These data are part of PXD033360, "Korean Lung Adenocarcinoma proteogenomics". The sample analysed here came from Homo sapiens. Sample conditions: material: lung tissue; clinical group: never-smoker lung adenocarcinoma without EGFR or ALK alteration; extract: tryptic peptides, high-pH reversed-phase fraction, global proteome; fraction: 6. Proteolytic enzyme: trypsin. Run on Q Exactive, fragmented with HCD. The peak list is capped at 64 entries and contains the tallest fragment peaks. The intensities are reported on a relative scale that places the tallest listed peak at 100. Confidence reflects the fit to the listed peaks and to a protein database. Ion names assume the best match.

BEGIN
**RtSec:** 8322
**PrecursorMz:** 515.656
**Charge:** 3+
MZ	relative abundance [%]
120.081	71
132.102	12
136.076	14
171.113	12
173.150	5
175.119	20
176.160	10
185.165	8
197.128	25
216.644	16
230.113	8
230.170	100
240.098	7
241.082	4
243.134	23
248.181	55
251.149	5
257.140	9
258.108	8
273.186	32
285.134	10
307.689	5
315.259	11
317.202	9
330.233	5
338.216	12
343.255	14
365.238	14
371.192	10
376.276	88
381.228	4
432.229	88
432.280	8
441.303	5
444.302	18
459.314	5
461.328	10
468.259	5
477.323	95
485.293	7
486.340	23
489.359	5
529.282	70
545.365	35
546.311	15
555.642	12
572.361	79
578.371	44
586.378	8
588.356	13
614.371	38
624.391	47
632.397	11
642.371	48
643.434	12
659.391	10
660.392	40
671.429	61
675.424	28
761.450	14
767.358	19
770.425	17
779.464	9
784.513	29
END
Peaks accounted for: 120.081 imm F, 230.170 tag ion, 315.259 a(1), 343.255 b(1), 376.276 y(1), 381.228 y(4)^2, 444.302 b(2), 459.314 y(2)-18, 477.323 y(2), 572.361 b(3), 624.391 y(3), 643.434 a(4), 671.429 b(4), 761.450 y(4), 784.513 b(5)
Rank 1: [+229.1629]-ITQVLHFTK[+229.1629]
Chance of being right: 99%
Theoretical neutral mass: 1543.9492 Da
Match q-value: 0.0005